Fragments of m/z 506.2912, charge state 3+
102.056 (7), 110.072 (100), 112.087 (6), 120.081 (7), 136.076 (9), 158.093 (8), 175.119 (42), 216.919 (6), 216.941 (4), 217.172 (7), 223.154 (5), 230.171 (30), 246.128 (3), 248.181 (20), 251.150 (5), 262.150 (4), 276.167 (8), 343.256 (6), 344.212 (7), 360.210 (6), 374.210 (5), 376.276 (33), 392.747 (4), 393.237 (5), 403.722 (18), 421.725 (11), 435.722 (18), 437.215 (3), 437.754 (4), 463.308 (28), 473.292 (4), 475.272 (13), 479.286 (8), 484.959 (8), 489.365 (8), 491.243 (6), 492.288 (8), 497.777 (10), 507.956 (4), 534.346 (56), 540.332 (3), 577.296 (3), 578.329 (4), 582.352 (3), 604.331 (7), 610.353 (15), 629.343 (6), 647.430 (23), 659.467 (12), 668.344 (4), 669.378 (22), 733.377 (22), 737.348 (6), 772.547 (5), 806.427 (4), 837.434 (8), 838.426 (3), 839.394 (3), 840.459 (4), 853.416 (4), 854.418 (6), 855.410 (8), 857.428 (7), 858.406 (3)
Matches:
1. [TMT6plex]-NM[Oxidation]LEHLASK[TMT6plex], near certain
Chemical formula: C60[13C]8H115N15[15N]2O19S; Calculated mass: 1515.8485 Da; Error: +2.2 ppm; Matched intensity: 53%; Observed mass: 1515.852 Da; Cleavage: one end was not made by the enzyme; Stretches of unproven order: M2-L3
Fragment ions: {"102.056": "imm E", "110.072": "imm H", "223.154": "y2-H2O(2+)", "230.171": "tag ion", "251.150": "int(HL)", "344.212": "b1", "376.276": "y1", "392.747": "y5(2+)", "435.722": "b5(2+)", "463.308": "y2", "484.959": "precursor-CH4SO(3+)", "534.346": "y3", "540.332": "b3-CH4SO", "578.329": "y8-H2O(2+)", "604.331": "b3", "647.430": "y4", "669.378": "b4-CH4SO", "733.377": "b4", "853.416": "b5-NH3"}

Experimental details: This sample is of Rattus norvegicus origin. Experimental condition: material: adenohypophysis; multiplexed conditions: negative control and GnRH (gonadorelin) treated. Proteins were proteolysed with trypsin. For these measurements the instrument was Q Exactive HF and fragmentation was done by HCD.